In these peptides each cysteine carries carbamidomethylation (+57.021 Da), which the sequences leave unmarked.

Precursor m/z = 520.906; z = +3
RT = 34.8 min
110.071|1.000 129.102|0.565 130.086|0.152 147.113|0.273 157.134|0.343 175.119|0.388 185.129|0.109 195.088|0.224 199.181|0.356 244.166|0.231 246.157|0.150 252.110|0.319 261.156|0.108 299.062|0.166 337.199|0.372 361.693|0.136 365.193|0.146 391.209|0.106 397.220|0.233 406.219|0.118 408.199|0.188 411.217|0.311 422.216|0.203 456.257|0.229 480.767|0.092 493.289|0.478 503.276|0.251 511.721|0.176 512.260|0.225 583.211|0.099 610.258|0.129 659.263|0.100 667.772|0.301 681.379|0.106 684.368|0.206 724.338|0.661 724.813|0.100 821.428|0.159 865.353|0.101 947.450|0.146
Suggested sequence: LLDDENHPDHEAR, 99%
Modified residues: none; Molecular formula: C64H97N21O25; Bond coverage: 6 of 12; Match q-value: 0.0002; Neutral mass: 1559.696 Da; Termini: one end was not made by the enzyme
Fragment ions:
110.071|1.000[imm H] 129.102|0.565[?] 130.086|0.152[?] 147.113|0.273[?] 157.134|0.343[?] 175.119|0.388[y1] 185.129|0.109[?] 195.088|0.224[?] 199.181|0.356[a2] 244.166|0.231[?] 246.157|0.150[y2] 252.110|0.319[?] 261.156|0.108[?] 299.062|0.166[?] 337.199|0.372[?] 361.693|0.136[?] 365.193|0.146[?] 391.209|0.106[?] 397.220|0.233[?] 406.219|0.118[?] 408.199|0.188[?] 411.217|0.311[?] 422.216|0.203[?] 456.257|0.229[?] 480.767|0.092[?] 493.289|0.478[?] 503.276|0.251[?] 511.721|0.176[?] 512.260|0.225[y4] 583.211|0.099[?] 610.258|0.129[y10²⁺] 659.263|0.100[y11-NH3²⁺] 667.772|0.301[y11²⁺] 681.379|0.106[?] 684.368|0.206[?] 724.338|0.661[y6] 724.813|0.100[?] 821.428|0.159[?] 865.353|0.101[?] 947.450|0.146[?]

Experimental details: Protease used: trypsin. Setup: Orbitrap Exploris 480, HCD.